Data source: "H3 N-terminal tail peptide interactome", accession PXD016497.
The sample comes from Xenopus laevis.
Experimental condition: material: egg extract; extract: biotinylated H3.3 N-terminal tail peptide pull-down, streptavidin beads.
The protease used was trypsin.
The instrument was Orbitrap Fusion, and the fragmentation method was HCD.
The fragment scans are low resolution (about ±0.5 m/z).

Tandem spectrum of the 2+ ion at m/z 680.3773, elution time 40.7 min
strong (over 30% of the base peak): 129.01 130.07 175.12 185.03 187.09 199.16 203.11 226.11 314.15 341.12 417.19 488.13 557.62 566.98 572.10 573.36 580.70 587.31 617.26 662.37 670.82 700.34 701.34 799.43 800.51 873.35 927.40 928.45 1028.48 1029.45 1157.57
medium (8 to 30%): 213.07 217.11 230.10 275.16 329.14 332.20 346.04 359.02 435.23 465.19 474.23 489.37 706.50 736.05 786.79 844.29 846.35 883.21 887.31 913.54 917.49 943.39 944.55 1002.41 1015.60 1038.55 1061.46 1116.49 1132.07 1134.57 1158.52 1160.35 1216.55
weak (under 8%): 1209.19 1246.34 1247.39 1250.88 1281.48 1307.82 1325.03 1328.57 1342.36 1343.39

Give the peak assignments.
y1-H2O 129.01
a2 175.12
b2-H2O 185.03
b2 203.11
y2 275.16
b3-H2O 314.15
y3-NH3 329.14
b3 332.20
y3 346.04
y4 417.19
y5 488.13
y6 587.31
y7 700.34
y7+i 701.34
y8 799.43
y8+i 800.51
y9 927.40
b9 943.39
b9+i 944.55
y10 1028.48
y10+i 1029.45
y11 1157.57
y11+i 1158.52

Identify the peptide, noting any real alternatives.
- TTETQVLVAAAQK, confident